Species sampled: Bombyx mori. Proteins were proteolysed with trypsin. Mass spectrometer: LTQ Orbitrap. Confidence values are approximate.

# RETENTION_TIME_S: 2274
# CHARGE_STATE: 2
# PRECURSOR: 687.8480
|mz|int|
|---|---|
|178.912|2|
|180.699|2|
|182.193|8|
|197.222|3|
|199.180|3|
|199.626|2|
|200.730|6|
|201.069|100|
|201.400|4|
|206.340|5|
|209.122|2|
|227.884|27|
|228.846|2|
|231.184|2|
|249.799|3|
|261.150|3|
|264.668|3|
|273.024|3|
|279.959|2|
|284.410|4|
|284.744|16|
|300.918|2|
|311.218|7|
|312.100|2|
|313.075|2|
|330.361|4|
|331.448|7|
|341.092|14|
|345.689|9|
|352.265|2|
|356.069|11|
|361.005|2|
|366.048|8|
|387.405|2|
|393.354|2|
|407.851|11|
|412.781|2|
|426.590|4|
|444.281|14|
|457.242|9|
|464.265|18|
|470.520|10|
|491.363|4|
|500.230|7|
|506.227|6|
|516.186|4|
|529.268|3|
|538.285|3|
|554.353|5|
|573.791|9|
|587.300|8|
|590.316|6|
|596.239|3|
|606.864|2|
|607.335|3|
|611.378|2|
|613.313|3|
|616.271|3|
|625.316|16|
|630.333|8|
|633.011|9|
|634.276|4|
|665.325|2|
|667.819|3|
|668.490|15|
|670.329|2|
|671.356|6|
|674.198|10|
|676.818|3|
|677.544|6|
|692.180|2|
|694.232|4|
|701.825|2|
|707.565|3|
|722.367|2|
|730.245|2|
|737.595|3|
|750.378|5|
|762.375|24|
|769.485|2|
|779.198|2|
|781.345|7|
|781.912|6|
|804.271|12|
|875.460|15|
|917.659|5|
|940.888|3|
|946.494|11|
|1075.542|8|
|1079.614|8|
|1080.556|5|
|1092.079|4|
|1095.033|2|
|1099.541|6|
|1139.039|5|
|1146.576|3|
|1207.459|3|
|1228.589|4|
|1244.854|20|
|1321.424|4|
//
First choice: DLAEAIHSYVQ(deam)K, 0.99
Modifications: deamidation on Q11; Theoretical neutral mass: 1373.6827 Da; Mass error: -0.9 ppm; Backbone bonds with an ion: 10 of 11; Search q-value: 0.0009; Measured neutral mass: 1373.681 Da; Order taken from the database: Y9-V10
Identified fragments:
538.285 y4
625.316 y5
762.375 y6
875.460 y7
946.494 y8
1075.542 y9
1146.576 y10
573.791 y10++
630.333 y11++
500.230 b5
613.313 b6
750.378 b7
1099.541 b10
1228.589 b11
529.268 y9-H2O++